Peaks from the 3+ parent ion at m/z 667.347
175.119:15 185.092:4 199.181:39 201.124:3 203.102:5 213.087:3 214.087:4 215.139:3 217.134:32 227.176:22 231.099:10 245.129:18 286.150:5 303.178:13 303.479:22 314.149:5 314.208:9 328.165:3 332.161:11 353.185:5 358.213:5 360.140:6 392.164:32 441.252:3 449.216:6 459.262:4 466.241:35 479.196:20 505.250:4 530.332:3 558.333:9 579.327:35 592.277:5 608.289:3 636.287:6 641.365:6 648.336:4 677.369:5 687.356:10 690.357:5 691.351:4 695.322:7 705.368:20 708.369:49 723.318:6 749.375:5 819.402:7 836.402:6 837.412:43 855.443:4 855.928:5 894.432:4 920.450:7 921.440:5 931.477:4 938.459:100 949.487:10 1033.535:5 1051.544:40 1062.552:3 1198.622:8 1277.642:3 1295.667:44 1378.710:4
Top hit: LLSPFM(+15.99)PFITEELYQR
Assignment confidence: secure
Close rivals: none found
Modifications: oxidation on M6 | Theoretical neutral mass: 1999.0125 Da | Explained intensity: 89% | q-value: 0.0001 | Neutral mass: 1999.019 Da
Peak annotations: y1 (175.119) | internal-SP (185.092) | a2 (199.181) | internal-LS (201.124) | internal-TE-CO (203.102) | internal-TE-H2O (213.087) | internal-IT (215.139) | internal-PF-CO (217.134) | b2 (227.176) | internal-TE (231.099) | internal-PF (245.129) | y2-NH3 (286.150) | y2 (303.178) | internal-SPF-H2O (314.149) | b3 (314.208) | internal-SPF (332.161) | internal-PFI (358.213) | internal-TEE (360.140) | internal-PFM(+15.99) (392.164) | y3-NH3 (449.216) | internal-PFIT (459.262) | y3 (466.241) | internal-SPFM(+15.99) (479.196) | internal-M(+15.99)PFI (505.250) | a5 (530.332) | b5 (558.333) | y4 (579.327) | internal-PFM(+15.99)PF (636.287) | b6-CH4SO (641.365) | y10 2+ (648.336) | a6 (677.369) | b6-H2O (687.356) | y5-H2O (690.357) | b6 (705.368) | y5 (708.369) | internal-PFM(+15.99)PFI (749.375) | y6-H2O (819.402) | y6 (837.412) | y7-H2O (920.450) | y7-NH3 (921.440) | b8-H2O (931.477) | y7 (938.459) | b8 (949.487) | y8-H2O (1033.535) | y8 (1051.544) | y9 (1198.622) | y10 (1295.667) | y11-CH4SO (1378.710)

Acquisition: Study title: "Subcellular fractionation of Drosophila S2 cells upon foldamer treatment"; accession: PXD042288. Sample from Drosophila melanogaster. Conditions of this sample: material: cultured cells; medium: Schneider's Drosophila medium; time: 48 h. Digestion protease: trypsin. Spectra from Q Exactive HF, fragmentation method HCD.